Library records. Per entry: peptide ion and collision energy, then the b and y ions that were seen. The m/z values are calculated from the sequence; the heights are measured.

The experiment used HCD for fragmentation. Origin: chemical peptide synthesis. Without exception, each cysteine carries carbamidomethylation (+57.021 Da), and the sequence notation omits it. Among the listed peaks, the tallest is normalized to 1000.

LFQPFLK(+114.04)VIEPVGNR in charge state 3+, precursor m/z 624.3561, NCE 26
175.119 10 [y1]
261.160 200 [b2]
271.656 180 [y5^2+]
336.177 10 [y6^2+]
346.183 60 [y3]
389.218 220 [b3]
392.719 10 [y7^2+]
445.252 30 [y4]
486.271 10 [b4]
494.784 20 [b7^2+]
542.305 640 [y5]
544.319 40 [b8^2+]
563.322 60 [y9^2+]
619.864 40 [y10^2+]
633.340 20 [b5]
665.382 20 [b10^2+]
671.347 320 [y6]
693.399 30 [y11^2+]
741.925 1000 [y12^2+]
746.424 90 [b6]
784.431 210 [y7]
805.954 120 [y13^2+]
879.489 40 [y14^2+]
883.500 100 [y8]
988.561 30 [b7]
1087.630 60 [b8]
1125.637 30 [y9]
1200.714 10 [b9]
1329.757 20 [b10]

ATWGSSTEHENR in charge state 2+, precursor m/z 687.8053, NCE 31
173.092 60 [b2]
175.119 70 [y1]
289.162 130 [y2]
418.204 60 [y3]
436.696 40 [y7^2+]
480.212 130 [y8^2+]
508.723 290 [y9^2+]
555.263 220 [y4]
601.763 1000 [y10^2+]
652.287 280 [y11^2+]
684.306 120 [y5]
785.354 200 [y6]
872.386 320 [y7]
959.418 380 [y8]
1016.439 920 [y9]
1202.518 270 [y10]

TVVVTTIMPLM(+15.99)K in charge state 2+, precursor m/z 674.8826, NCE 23
147.113 60 [y1]
201.123 700 [b2]
294.148 30 [y2]
300.192 780 [b3]
399.260 300 [b4]
475.756 70 [y8^2+]
500.308 110 [b5]
504.285 900 [y4]
525.290 20 [y9^2+]
574.825 130 [y10^2+]
601.356 30 [b6]
635.326 540 [y5]
714.440 70 [b7]
748.410 370 [y6]
845.480 120 [b8]
849.457 460 [y7]
950.505 1000 [y8]
1049.573 580 [y9]
1148.642 460 [y10]

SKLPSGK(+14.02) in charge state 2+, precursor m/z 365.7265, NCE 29
161.128 30 [y1]
201.621 20 [y4^2+]
216.134 290 [b2]
218.150 80 [y2]
305.182 90 [y3]
322.211 30 [y6^2+]
329.218 190 [b3]
402.235 1000 [y4]
515.319 590 [y5]

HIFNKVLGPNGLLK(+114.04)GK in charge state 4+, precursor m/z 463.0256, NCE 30
147.113 170 [y1]
204.134 320 [y2]
251.150 320 [b2]
280.182 110 [y4^2+]
336.724 20 [y5^2+]
370.216 100 [b6^2+]
393.221 50 [b11^3+]
398.219 60 [b3]
426.758 110 [b7^2+]
446.272 780 [y3]
455.269 260 [b8^2+]
470.782 50 [y8^2+]
499.293 30 [y9^2+]
503.795 50 [b9^2+]
512.262 60 [b4]
559.356 1000 [y4]
589.327 360 [b11^2+]
640.357 80 [b5]
645.870 120 [b12^2+]
672.440 70 [y5]
702.411 40 [b13^2+]
729.462 80 [y6]
739.425 30 [b6]
852.509 50 [b7]
909.531 70 [b8]

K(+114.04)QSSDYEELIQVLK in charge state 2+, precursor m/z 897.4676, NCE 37
147.113 900 [y1]
260.197 1000 [y2]
359.265 600 [y3]
371.204 860 [b2]
458.236 360 [b3]
476.704 90 [b7^2+]
487.324 980 [y4]
541.225 330 [b8^2+]
545.268 70 [b4]
597.767 100 [b9^2+]
600.408 620 [y5]
660.295 200 [b5]
713.492 380 [y6]
776.399 110 [y13^2+]
823.358 260 [b6]
842.535 280 [y7]
952.401 430 [b7]
971.577 250 [y8]
1081.443 850 [b8]
1134.641 310 [y9]
1194.527 720 [b9]
1249.667 200 [y10]
1307.611 240 [b10]
1336.699 240 [y11]
1423.731 720 [y12]

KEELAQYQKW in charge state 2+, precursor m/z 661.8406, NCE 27
205.097 200 [y1]
258.145 100 [b2]
333.192 550 [y2]
387.187 100 [b3]
461.251 100 [y3]
500.271 200 [b4]
559.796 150 [b9^2+]
571.309 250 [b5]
624.314 250 [y4]
699.367 450 [b6]
752.373 150 [y5]
823.410 250 [y6]
862.430 400 [b7]
936.494 150 [y7]
990.489 1000 [b8]
1065.536 350 [y8]
1118.584 250 [b9]
1194.579 350 [y9]

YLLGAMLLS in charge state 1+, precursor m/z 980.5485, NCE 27
219.134 50 [y2]
277.155 120 [b2]
390.239 100 [b3]
447.260 80 [b4]
463.258 20 [y4]
518.297 290 [b5]
649.338 1000 [b6]
704.401 80 [y7]
762.422 920 [b7]
875.506 190 [b8]